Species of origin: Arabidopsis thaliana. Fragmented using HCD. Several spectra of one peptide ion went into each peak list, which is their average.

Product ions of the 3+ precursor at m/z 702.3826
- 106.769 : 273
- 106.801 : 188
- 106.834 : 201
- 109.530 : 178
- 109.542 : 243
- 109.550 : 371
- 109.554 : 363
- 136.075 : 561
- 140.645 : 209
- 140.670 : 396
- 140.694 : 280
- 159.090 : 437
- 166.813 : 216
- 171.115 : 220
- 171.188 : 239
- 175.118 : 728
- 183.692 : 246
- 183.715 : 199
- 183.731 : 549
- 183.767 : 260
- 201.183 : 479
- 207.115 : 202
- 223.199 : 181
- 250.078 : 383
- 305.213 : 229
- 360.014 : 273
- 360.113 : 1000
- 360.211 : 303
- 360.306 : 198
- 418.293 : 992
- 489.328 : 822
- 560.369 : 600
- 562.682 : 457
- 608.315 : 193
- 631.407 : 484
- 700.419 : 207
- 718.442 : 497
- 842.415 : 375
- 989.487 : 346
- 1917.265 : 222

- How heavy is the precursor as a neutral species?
  2104.126 Da, found by subtracting 1.00728 from the m/z and multiplying the difference by 3.

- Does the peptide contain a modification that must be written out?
  Yes, the peptide is modified: an iTRAQ 8-plex tag on the N-terminus.

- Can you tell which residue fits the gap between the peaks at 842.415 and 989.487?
  Gap: 147.072 | Match: phenylalanine (F) | Residue mass: 147.068

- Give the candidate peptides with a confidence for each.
  [iTRAQ8plex]-LAAASPSTIFSFFNTAR
Estimated probability: 0.99

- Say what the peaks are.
  418.293 (b1); 489.328 (b2); 175.118 (y1); 560.369 (b3); 718.442 (b5); 631.407 (b4); 842.415 (y7); 989.487 (y8); 305.213 (cleaved tag); 700.419 (b5-H2O); 608.315 (y5)

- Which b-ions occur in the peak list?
  b1, b2, b3, b4 and b5.

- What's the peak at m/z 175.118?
  The peak at m/z 175.118 comes from y1, that is, the last residue (R), charge 1+.